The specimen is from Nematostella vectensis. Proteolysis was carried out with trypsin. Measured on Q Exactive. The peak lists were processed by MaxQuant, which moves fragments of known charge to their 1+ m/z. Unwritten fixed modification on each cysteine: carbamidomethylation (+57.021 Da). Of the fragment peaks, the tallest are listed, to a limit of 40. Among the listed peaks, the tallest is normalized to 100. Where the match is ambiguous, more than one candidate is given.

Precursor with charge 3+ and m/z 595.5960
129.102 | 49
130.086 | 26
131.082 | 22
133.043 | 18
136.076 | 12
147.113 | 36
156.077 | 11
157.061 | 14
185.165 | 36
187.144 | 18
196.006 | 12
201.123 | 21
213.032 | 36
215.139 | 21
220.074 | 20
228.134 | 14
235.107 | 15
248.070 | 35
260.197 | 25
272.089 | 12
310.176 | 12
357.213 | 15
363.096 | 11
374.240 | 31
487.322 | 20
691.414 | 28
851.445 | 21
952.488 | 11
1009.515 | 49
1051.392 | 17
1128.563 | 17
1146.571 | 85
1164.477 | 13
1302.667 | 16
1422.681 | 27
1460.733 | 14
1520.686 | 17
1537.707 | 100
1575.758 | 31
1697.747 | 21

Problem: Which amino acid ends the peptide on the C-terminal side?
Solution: Lysine, i.e. K.

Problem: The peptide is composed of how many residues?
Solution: It contains 15 residues.

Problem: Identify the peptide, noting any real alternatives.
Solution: SCDFEHGTCGFINLK 0.99

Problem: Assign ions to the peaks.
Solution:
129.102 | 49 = y1-H2O
130.086 | 26 = y1-NH3
131.082 | 22 = unknown
133.043 | 18 = imm. C(cam)
136.076 | 12 = unknown
147.113 | 36 = y1
156.077 | 11 = unknown
157.061 | 14 = unknown
185.165 | 36 = unknown
187.144 | 18 = unknown
196.006 | 12 = unknown
201.123 | 21 = unknown
213.032 | 36 = unknown
215.139 | 21 = unknown
220.074 | 20 = a2
228.134 | 14 = int. IN
235.107 | 15 = unknown
248.070 | 35 = b2
260.197 | 25 = y2
272.089 | 12 = unknown
310.176 | 12 = unknown
357.213 | 15 = y3-NH3
363.096 | 11 = b3
374.240 | 31 = y3
487.322 | 20 = y4
691.414 | 28 = y6
851.445 | 21 = y7
952.488 | 11 = y8
1009.515 | 49 = y9
1051.392 | 17 = unknown
1128.563 | 17 = y10-H2O
1146.571 | 85 = y10
1164.477 | 13 = unknown
1302.667 | 16 = unknown
1422.681 | 27 = y12
1460.733 | 14 = unknown
1520.686 | 17 = y13-NH3
1537.707 | 100 = y13
1575.758 | 31 = unknown
1697.747 | 21 = y14

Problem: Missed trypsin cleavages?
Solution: None.

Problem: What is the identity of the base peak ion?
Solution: The peak at m/z 1537.707 is y13: the last 13 residues (DFEHGTCGFINLK), charge 1+.

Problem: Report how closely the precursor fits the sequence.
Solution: The calculated m/z comes out at 595.5959, for an error of +0.2 ppm.

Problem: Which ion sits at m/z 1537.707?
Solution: It is y13 at m/z 1537.707: the last 13 residues (DFEHGTCGFINLK), charge 1+.